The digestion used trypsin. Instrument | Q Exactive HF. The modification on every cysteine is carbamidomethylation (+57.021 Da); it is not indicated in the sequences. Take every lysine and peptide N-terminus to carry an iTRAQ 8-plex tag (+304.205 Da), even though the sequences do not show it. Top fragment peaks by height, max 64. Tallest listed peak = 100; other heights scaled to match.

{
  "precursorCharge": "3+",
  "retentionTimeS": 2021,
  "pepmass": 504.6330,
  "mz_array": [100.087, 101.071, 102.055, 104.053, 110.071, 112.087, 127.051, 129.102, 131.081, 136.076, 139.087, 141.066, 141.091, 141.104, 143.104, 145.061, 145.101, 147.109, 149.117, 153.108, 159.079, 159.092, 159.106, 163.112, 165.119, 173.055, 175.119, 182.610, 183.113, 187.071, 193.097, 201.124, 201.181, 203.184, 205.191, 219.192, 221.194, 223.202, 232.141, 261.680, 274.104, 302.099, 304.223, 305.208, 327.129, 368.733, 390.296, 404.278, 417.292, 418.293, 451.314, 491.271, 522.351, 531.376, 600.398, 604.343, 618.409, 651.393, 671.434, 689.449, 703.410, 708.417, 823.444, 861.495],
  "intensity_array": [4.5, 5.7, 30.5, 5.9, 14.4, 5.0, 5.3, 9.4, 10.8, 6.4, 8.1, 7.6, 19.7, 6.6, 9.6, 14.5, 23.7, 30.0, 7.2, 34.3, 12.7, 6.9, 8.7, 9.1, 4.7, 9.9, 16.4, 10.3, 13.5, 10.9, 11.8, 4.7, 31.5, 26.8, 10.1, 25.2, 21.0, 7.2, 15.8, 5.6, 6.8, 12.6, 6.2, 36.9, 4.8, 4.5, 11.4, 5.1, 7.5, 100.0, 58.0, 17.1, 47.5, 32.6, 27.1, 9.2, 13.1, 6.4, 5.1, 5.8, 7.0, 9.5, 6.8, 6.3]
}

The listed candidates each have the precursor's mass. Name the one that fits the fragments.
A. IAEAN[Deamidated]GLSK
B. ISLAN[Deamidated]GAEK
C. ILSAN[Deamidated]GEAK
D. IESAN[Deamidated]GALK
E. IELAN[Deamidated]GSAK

It's C: ILSAN[Deamidated]GEAK. Matches (b and y ions) = 2 for A, 8 for B, 11 for C, 2 for D and 4 for E.

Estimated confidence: confident
Fragment ions:
* 418.29 = b(1)
* 451.31 = y(1)
* 522.35 = y(2)
* 531.38 = b(2)
* 102.06 = E immonium
* 600.40 = b(3)-18
* 618.41 = b(3)
* 302.10 = int N[Deamidated]GE
* 390.30 = a(1)
* 708.42 = y(4)
* 823.44 = y(5)
* 274.10 = int SAN[Deamidated]
* 651.39 = y(3)
* 861.50 = b(6)
* 689.45 = b(4)
* 261.68 = y(2)^2
* 671.43 = b(4)-18